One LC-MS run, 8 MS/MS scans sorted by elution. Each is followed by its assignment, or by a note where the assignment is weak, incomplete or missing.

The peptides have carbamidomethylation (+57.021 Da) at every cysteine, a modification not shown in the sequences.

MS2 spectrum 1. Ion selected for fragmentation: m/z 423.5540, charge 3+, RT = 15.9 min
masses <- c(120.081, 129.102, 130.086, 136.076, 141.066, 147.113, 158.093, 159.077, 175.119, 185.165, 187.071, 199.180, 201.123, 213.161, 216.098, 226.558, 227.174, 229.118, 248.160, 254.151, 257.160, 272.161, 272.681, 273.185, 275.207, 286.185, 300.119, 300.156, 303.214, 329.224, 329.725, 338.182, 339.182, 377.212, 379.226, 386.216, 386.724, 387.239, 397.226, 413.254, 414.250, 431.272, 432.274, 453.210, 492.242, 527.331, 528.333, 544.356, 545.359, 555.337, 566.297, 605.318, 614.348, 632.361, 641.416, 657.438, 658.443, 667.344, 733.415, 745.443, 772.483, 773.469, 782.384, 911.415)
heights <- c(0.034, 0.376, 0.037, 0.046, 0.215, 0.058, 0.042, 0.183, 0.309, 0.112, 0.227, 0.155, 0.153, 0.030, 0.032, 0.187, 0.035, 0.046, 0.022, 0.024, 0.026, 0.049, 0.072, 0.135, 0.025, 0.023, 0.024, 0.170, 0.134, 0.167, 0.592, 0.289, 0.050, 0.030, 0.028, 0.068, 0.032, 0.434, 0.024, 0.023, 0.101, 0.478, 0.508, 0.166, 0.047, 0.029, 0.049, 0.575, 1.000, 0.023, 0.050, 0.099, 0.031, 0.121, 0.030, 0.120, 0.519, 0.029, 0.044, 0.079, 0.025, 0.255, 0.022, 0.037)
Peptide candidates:
1. KTKEDTIDYR [90%]
Modifications: none
Protein match: Pyrimidine-nucleoside phosphorylase (Ferpe_0082, H9U9Q1)
Protein positions: 366-375
Matched peaks: 136.076 imm Y | 158.093 y1-NH3 | 175.119 y1 | 338.182 y2 | 453.210 y3 | 566.297 y4 | 667.344 y5 | 782.384 y6 | 911.415 y7

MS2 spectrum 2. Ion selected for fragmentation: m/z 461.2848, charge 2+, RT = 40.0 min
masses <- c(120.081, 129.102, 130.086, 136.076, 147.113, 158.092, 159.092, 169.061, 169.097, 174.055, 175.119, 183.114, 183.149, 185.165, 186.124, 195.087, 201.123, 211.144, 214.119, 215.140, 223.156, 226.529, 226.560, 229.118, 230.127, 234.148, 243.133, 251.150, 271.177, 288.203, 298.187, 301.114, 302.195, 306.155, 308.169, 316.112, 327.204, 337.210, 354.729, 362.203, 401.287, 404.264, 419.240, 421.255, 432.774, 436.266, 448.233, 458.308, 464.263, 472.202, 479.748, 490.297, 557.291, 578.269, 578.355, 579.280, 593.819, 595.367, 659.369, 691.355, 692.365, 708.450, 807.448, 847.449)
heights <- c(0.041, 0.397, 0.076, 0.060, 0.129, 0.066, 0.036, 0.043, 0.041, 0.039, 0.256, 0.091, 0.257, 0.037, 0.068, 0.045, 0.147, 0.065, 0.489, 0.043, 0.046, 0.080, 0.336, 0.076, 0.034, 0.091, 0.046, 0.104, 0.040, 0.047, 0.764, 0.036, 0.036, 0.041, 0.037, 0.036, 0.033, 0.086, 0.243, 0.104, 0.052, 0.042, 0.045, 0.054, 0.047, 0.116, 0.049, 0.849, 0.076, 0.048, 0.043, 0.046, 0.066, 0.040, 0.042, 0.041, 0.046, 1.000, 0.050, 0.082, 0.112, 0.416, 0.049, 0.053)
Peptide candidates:
1. GGVLHGLLR [99%]
Modifications: none
Protein match: Threonine--tRNA ligase (thrS, H9UC13)
Protein positions: 370-378
Matched peaks: 158.092 y1-NH3 | 175.119 y1 | 186.124 a3 | 195.087 int(HG) | 214.119 b3 | 223.156 int(LH-CO) | 251.150 int(LH) | 271.177 y2-NH3 | 288.203 y2 | 298.187 y5++ | 308.169 int(LHG) | 327.204 b4 | 354.729 y6++ | 401.287 y3 | 404.264 y7++ | 421.255 int(LHGL) | 432.774 y8++ | 436.266 a5 | 458.308 y4 | 464.263 b5 | 595.367 y5 | 708.450 y6

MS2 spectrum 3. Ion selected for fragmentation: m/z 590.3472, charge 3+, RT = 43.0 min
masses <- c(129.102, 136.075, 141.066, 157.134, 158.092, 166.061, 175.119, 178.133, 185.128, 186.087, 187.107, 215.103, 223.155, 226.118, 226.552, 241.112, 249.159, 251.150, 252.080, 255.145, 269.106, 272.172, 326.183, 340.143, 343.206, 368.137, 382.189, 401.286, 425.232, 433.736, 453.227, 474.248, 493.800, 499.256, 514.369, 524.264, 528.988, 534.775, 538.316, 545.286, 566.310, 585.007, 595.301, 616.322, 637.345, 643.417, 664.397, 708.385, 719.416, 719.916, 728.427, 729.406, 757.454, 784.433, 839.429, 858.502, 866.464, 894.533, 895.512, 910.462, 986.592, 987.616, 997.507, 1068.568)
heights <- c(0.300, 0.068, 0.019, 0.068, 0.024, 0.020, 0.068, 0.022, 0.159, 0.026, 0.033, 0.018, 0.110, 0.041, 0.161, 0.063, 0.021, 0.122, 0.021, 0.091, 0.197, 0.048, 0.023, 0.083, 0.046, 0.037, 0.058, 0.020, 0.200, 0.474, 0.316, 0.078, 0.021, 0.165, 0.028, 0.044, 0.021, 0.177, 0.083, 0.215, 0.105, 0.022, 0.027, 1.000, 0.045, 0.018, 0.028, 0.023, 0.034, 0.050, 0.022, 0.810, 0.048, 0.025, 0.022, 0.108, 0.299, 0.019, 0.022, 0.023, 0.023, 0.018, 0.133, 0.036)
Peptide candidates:
1. ANKQVELKTNELLLR [90%]
Modifications: none
Protein match: Peptidase family protein (Ferpe_1345, H9UD29)
Protein positions: 2-16
Matched peaks: 158.092 a2 | 175.119 y1 | 186.087 b2 | 401.286 y3 | 493.800 y8++ | 514.369 y4 | 643.417 y5 | 664.397 y11++ | 719.416 y12-H2O++ | 719.916 y12-NH3++ | 728.427 y12++ | 757.454 y6 | 858.502 y7 | 986.592 y8
Likely interfering peptide: IAMHIAAMAPR, charge 2, m/z 591.32; its peaks: 185.128 b2 | 272.172 y2 | 343.206 y3 | 453.227 b4 | 474.248 y4 | 545.286 y5 | 566.310 b5 | 616.322 y6 | 637.345 b6 | 708.385 b7 | 729.406 y7 | 839.429 b8 | 866.464 y8 | 910.462 b9 | 997.507 y9

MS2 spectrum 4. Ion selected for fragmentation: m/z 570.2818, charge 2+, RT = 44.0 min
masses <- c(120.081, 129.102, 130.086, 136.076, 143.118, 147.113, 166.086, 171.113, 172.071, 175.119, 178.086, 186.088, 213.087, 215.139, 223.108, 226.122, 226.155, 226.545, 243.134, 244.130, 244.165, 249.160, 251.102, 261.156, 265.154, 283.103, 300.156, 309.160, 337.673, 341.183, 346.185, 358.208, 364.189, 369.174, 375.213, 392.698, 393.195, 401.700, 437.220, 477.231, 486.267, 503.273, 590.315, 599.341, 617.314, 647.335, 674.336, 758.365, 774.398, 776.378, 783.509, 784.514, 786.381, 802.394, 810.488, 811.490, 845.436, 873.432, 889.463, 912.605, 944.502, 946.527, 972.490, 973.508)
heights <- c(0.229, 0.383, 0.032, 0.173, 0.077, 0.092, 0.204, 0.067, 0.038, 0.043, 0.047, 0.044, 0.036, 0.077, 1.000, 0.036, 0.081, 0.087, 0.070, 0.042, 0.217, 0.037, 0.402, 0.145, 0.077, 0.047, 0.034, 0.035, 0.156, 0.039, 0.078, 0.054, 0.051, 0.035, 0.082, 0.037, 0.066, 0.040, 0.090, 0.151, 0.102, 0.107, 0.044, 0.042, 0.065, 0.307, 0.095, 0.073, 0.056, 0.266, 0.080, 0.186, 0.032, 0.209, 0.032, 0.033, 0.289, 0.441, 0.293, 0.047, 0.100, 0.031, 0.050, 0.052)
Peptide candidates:
1. SYLEGLSENK [99%]
Modifications: none
Protein match: Alpha-mannosidase (Ferpe_1013, H9UC79)
Protein positions: 186-195
Matched peaks: 129.102 y1-H2O | 130.086 y1-NH3 | 136.076 imm Y | 147.113 y1 | 223.108 a2 | 244.130 y2-NH3 | 251.102 b2 | 261.156 y2 | 300.156 int(LEG) | 364.189 b3 | 477.231 y4 | 590.315 y5 | 647.335 y6 | 758.365 y7-H2O | 776.378 y7 | 889.463 y8

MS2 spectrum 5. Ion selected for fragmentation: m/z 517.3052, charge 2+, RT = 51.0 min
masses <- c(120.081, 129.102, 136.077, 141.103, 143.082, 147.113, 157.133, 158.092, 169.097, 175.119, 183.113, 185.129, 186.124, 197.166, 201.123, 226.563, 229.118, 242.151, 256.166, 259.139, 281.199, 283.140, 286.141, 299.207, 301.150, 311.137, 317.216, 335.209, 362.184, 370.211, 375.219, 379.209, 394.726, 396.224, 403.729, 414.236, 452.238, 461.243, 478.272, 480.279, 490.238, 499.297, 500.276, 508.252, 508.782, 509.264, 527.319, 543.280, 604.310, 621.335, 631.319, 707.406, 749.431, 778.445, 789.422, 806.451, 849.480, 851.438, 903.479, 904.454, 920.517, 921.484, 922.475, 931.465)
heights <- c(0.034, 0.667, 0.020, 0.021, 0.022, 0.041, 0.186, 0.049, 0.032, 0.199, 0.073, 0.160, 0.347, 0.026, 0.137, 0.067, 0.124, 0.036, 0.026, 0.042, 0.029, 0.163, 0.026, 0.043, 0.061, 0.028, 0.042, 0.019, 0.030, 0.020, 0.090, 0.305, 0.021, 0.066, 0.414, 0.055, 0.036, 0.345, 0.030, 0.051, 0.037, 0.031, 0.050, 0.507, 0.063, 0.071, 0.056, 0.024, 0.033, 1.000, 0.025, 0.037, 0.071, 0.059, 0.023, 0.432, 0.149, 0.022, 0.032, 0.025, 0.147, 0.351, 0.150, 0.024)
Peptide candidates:
1. IAAANLYGIK [90%]
Modifications: none
Protein match: NAD(FAD)-dependent dehydrogenase (Ferpe_0559, H9UB01)
Protein positions: 304-313
Matched peaks: 129.102 y1-H2O | 136.077 imm Y | 147.113 y1 | 157.133 a2 | 185.129 b2 | 256.166 b3 | 299.207 y3-H2O | 317.216 y3 | 480.279 y4 | 707.406 y6 | 778.445 y7 | 849.480 y8 | 903.479 y9-NH3 | 920.517 y9

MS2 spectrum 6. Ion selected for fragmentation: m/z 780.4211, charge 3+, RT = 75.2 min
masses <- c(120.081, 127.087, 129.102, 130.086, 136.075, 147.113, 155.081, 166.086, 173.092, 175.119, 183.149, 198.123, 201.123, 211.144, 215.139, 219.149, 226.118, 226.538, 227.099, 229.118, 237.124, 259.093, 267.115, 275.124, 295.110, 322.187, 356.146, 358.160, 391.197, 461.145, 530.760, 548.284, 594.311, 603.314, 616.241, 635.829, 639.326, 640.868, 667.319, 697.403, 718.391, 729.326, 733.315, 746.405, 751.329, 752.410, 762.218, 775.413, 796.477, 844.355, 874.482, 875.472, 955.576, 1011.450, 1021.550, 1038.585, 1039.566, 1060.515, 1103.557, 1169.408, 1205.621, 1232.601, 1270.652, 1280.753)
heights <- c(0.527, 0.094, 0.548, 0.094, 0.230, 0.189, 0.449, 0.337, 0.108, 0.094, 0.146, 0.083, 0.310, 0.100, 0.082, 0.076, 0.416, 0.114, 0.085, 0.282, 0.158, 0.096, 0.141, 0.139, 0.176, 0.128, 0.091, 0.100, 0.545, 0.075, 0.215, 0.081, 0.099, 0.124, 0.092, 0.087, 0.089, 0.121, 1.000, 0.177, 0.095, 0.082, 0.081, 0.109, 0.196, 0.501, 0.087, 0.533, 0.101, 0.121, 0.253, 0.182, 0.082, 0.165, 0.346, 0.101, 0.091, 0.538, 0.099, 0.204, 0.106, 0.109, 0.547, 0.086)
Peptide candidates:
1. KTFKPFPEETIFVGGLCQIK [45%]
2. KTFKPFPEETIFVGGLCQLK [45%]
Matched peaks for the leading candidate: 120.081 imm F | 129.102 y1-H2O | 130.086 y1-NH3 | 147.113 y1 | 548.284 y4 | 594.311 b10-H2O++ | 603.314 b10++ | 718.391 y6 | 775.413 y7 | 874.482 y8 | 1021.550 y9 | 1205.621 b10
Likely interfering peptide: HHPFTMPYVEDLENGVELSK, charge 3, m/z 781.38; its peaks: 275.124 b2 | 746.405 y7 | 751.329 b6 | 1011.450 b8 | 1103.557 y10 | 1232.601 y11

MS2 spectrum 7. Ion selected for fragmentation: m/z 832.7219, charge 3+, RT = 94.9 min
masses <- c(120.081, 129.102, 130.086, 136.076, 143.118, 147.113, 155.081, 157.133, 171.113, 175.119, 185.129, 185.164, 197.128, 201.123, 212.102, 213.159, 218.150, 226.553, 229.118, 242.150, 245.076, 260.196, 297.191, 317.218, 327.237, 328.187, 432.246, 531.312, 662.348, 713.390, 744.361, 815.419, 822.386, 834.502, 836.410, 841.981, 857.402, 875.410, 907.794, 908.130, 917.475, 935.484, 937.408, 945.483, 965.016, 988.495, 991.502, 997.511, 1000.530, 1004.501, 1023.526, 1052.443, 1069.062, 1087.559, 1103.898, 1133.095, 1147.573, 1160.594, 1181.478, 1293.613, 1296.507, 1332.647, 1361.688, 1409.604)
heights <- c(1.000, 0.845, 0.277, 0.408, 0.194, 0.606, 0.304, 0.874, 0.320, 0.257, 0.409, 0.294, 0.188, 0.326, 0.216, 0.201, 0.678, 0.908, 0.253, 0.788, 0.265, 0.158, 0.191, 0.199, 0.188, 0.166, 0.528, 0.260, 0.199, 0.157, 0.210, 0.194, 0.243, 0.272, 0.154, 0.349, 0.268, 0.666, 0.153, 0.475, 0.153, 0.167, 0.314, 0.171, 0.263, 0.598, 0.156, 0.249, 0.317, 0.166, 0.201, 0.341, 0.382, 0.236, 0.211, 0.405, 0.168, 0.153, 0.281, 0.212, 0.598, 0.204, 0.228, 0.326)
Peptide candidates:
1. LGAIMGSGGMIVLDEDDCMVDVAK [99%]
Modifications: only the fixed ones
Protein match: NADH:ubiquinone oxidoreductase, NADH-binding (51 kD) subunit (Ferpe_1118, H9UCH6)
Protein positions: 423-446
Matched peaks: 129.102 y1-H2O | 130.086 y1-NH3 | 143.118 a2 | 147.113 y1 | 157.133 int(AI-CO) | 171.113 b2 | 185.129 int(AI) | 185.164 int(IV-CO) | 201.123 y2-NH3 | 213.159 int(IV) | 218.150 y2 | 229.118 int(LD) | 242.150 b3 | 245.076 int(DE) | 317.218 y3 | 328.187 int(VLD) | 432.246 y4 | 531.312 y5 | 662.348 y6 | 744.361 b9 | 822.386 y7 | 857.402 b10-H2O | 875.410 b10 | 937.408 y8 | 988.495 b11 | 1052.443 y9 | 1087.559 b12 | 1181.478 y10 | 1296.507 y11 | 1409.604 y12

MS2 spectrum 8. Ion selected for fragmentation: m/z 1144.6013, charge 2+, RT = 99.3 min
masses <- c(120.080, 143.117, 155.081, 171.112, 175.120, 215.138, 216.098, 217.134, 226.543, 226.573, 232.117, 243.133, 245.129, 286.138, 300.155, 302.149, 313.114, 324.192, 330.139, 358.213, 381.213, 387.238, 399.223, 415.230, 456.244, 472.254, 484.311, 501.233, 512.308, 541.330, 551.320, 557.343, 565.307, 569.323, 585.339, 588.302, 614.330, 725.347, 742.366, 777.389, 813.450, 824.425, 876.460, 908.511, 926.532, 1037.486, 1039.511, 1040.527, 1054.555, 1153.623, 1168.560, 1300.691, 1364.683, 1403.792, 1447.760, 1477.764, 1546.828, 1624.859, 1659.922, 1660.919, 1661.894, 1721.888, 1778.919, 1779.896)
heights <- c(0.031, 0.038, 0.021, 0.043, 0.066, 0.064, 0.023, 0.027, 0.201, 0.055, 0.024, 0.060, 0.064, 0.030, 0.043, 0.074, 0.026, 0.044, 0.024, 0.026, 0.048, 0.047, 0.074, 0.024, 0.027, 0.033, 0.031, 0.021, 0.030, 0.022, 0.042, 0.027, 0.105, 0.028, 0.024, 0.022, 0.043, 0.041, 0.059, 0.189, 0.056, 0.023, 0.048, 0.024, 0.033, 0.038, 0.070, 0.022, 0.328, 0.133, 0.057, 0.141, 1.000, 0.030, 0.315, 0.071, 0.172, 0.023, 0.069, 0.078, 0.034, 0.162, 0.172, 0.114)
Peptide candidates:
1. AVENSQLVFFVPTLEYLYR [99%]
Modifications: none
Protein match: EDD domain protein, DegV family (Ferpe_0892, H9UBW1)
Protein positions: 146-164
Matched peaks: 120.080 imm F | 143.117 a2 | 171.112 b2 | 175.120 y1 | 300.155 b3 | 330.139 int(NSQ) | 501.233 b5 | 614.330 y4 | 725.347 b7-NH3 | 742.366 b7 | 1054.555 y8 | 1153.623 y9 | 1300.691 y10 | 1447.760 y11 | 1546.828 y12 | 1659.922 y13 | 1660.919 y13 13C

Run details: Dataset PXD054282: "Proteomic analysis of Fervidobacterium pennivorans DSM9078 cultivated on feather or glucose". Organism of origin: Fervidobacterium pennivorans DSM 9078. The study asks which enzymes the thermophilic anaerobe Fervidobacterium pennivorans DSM 9078 uses to degrade chicken feather keratin. Cells were grown with feather or glucose as the sole carbon source, and both the cellular proteome and the exoproteome were analysed by label-free shotgun proteomics. Sample details: strain: DSM 9078; genome: CP003260. The peptides result from digestion with trypsin. Measured on Orbitrap Exploris 480.